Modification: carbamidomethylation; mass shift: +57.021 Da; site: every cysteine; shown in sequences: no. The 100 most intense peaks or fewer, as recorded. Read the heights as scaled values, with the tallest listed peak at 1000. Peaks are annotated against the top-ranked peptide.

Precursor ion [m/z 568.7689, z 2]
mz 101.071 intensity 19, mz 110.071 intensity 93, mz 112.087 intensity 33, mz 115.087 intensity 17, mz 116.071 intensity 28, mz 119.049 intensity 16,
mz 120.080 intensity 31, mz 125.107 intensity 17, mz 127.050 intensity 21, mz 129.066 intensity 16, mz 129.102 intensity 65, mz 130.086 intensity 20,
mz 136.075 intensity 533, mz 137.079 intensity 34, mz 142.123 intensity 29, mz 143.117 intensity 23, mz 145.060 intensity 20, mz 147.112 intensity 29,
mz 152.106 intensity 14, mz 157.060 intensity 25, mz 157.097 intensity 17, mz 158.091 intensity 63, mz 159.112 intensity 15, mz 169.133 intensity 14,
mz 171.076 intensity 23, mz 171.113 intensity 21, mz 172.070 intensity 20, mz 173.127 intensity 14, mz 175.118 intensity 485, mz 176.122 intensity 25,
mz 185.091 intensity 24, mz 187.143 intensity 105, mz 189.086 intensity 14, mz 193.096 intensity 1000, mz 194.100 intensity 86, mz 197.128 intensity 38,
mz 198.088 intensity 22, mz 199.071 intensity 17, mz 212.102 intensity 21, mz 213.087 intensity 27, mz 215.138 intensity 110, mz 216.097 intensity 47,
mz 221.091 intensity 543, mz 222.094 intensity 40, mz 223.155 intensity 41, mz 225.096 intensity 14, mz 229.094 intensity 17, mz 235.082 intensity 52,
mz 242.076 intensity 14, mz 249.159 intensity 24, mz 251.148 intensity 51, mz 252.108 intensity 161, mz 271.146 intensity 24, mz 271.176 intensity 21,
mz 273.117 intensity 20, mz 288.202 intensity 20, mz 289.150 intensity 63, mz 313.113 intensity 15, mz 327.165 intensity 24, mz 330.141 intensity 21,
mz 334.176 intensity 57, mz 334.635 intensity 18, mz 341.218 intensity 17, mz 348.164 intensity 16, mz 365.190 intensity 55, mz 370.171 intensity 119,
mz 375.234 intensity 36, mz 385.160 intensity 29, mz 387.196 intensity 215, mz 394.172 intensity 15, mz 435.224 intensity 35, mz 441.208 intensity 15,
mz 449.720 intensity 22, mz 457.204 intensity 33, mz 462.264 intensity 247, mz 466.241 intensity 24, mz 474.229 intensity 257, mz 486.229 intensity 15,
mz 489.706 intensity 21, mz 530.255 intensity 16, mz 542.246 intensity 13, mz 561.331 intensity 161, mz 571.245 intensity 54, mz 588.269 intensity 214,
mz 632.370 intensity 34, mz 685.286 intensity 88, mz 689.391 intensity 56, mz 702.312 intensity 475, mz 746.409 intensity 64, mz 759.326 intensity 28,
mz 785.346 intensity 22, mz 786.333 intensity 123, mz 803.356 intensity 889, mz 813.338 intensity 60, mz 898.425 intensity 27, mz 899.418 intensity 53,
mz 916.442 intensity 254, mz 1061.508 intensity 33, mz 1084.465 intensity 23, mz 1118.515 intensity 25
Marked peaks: 175.12 [y(1)], 387.20 [y(3)], 474.23 [y(4)], 588.27 [y(5)], 702.31 [y(6)], 803.36 [y(7)], 916.44 [y(8)], 221.09 [b(2)], 334.18 [b(3)], 435.22 [b(4)], 158.09 [y(1)-NH3], 273.12 [y(2)-NH3], 370.17 [y(3)-NH3], 457.20 [y(4)-NH3], 571.25 [y(5)-NH3], 685.29 [y(6)-NH3], 785.35 [y(7)-H2O], 786.33 [y(7)-NH3], 898.43 [y(8)-H2O], 899.42 [y(8)-NH3], 449.72 [y(8)-H2O++], 193.10 [a(2)], 157.10 [internal-SP-CO], 185.09 [internal-SP], 187.14 [internal-LT-CO], 197.13 [internal-LT-H2O], 198.09 [internal-TN-H2O], 213.09 [internal-PD], 215.14 [internal-LT], 216.10 [internal-TN], 330.14 [internal-TNN], 112.09 [immonium R-NH3], 136.08 [immonium Y], 137.08 [immonium Y isotope], 176.12 [y(1) isotope], 194.10 [a(2) isotope], 222.09 [b(2) isotope]
Top candidate: GYLTNNSPDR
Estimated confidence: 99%
Also possible: nothing close
Error: -2.2 ppm; Cleavages seen: 7 of 9; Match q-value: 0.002

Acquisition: The proteins had been digested by trypsin. Instrument of acquisition: Q Exactive. Fragment peaks have been charge-reduced to 1+ wherever their charge could be determined.